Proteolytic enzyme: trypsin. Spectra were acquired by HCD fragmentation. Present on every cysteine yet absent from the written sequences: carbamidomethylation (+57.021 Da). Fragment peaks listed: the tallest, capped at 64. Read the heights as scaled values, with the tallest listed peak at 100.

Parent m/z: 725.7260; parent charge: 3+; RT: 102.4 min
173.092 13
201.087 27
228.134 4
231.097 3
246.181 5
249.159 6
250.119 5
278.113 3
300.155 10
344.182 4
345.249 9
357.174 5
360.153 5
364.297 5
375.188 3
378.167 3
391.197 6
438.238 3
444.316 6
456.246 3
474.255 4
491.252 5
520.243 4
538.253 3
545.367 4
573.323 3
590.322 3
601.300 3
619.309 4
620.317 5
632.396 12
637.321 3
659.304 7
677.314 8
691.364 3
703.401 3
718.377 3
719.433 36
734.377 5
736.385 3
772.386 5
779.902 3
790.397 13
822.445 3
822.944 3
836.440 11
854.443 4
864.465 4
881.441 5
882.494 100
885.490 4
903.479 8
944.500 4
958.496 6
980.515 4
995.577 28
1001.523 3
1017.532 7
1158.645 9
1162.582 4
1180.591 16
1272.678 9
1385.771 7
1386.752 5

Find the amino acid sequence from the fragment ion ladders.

The precursor appears at m/z 725.7260 with charge 3+; its neutral mass is 2174.156 Da.

y fragments, read from the C-terminus, starting with one water and one proton (19.018):
y2 246.181: +227.163 = a gap, perhaps K + V
y3 345.249: +99.068 = V
y4 444.316: +99.067 = V
y5 545.367: +101.051 = T
y6 632.396: +87.029 = S
y7 719.433: +87.037 = S
y8 882.494: +163.061 = Y
y9 995.577: +113.083 = L/I
y10 1158.645: +163.068 = Y
y11 1272.678: +114.033 = N
y12 1385.771: +113.093 = L/I
Whole peptide (MH+) minus the last y ion: 789.39 = an unresolved gap

b series, reading in from the N-terminus, initial value a proton (1.007):
b2 201.087: +200.080 = a gap, perhaps A + E
b3 300.155: +99.068 = V
b(n) 677.314: +377.159 = an unresolved gap
b(n) 790.397: +113.083 = L/I
b(n) 903.479: +113.082 = L/I
b(n) 1017.532: +114.053 = N
b(n) 1180.591: +163.059 = Y

Reading, N- to C-terminus: {200.080}V{377.159}LLNYLYSSTVV{227.163} (unresolved stretches are given as masses). Each L may be isoleucine.

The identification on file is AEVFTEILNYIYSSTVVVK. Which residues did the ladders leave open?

200.080: AE, 200.080 by calculation
377.159: FTE, 377.159 by calculation
227.163: VK, 227.163 by calculation
Peptide mass: 2174.151 Da (calculated).

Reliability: very high
Fragment assignments:
882.494: y8
719.433: y7
995.577: y9
201.087: b2
1180.591: b10
173.092: a2
790.397: b7
632.396: y6
300.155: b3
1158.645: y10
1272.678: y11
345.249: y3
903.479: b8
677.314: b6
659.304: b6-H2O
1017.532: b9
1385.771: y12
391.197: internal LNY
444.316: y4
772.386: b7-H2O
250.119: internal NY-CO
246.181: y2
360.153: internal FTE-H2O
491.252: internal FTEI
344.182: internal TEI
228.134: internal LN
1162.582: b10-H2O
545.367: y5
231.097: internal TE
378.167: internal FTE
375.188: internal SSTV
278.113: internal NY